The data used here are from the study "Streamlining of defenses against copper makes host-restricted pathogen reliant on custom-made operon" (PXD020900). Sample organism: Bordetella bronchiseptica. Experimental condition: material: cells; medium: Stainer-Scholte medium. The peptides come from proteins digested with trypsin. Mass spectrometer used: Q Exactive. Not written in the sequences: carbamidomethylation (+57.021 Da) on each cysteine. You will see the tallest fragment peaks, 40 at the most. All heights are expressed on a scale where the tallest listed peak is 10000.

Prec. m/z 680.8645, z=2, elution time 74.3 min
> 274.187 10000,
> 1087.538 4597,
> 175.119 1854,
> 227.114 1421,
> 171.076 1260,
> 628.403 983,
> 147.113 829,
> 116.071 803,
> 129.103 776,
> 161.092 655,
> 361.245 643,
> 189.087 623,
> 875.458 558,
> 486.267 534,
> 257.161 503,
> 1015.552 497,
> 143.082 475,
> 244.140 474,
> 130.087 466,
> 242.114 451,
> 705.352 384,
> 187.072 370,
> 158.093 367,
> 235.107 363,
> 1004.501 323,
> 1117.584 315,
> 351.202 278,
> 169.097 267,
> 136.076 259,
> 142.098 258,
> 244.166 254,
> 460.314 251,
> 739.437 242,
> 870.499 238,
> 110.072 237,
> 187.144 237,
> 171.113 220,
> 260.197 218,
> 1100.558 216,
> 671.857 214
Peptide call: SRIEGLGASTDVR
Certainty: 0.99
Calculated monoisotopic mass: 1359.7106 Da
Mass error: +2.8 ppm
From protein: ATP synthase subunit alpha (atpA, Q7WEM7)
Peak assignments: 274.187 (y2) | 1087.538 (b11) | 175.119 (y1) | 227.114 (b2-17) | 171.076 (int(ST-18)) | 161.092 (int(ST-28)) | 189.087 (int(ST)) | 875.458 (y9) | 486.267 (b4) | 257.161 (y2-17) | 244.140 (b2) | 705.352 (y7) | 187.072 (int(EG)) | 158.093 (y1-17) | 1004.501 (y10) | 1117.584 (y11) | 171.113 (int(GL)) | 1100.558 (y11-17) | 671.857 (p-18^2)